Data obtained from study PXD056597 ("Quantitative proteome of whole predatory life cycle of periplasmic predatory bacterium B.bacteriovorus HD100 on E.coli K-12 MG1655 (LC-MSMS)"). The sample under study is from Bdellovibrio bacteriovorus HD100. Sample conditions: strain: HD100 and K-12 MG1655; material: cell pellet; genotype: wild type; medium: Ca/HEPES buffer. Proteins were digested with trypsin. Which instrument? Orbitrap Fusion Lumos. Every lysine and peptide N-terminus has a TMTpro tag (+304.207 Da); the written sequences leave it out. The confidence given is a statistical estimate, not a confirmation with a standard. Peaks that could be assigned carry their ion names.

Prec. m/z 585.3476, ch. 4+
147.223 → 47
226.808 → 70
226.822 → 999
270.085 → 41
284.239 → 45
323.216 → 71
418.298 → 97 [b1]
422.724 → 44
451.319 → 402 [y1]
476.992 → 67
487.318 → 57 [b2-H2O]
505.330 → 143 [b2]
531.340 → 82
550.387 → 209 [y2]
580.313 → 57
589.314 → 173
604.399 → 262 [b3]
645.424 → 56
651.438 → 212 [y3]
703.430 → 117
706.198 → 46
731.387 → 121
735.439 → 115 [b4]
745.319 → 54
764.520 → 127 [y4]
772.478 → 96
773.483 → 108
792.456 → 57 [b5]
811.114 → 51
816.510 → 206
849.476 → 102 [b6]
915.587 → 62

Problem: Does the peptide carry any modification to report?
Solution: No modification to report.

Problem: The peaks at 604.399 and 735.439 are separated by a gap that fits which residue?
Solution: Peak-to-peak difference 131.040; matches methionine (M), residue mass 131.040.

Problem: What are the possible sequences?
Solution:
#1 ISVMGGEQAANVLLTVK	0.99

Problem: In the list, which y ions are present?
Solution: y1, y2, y3 and y4.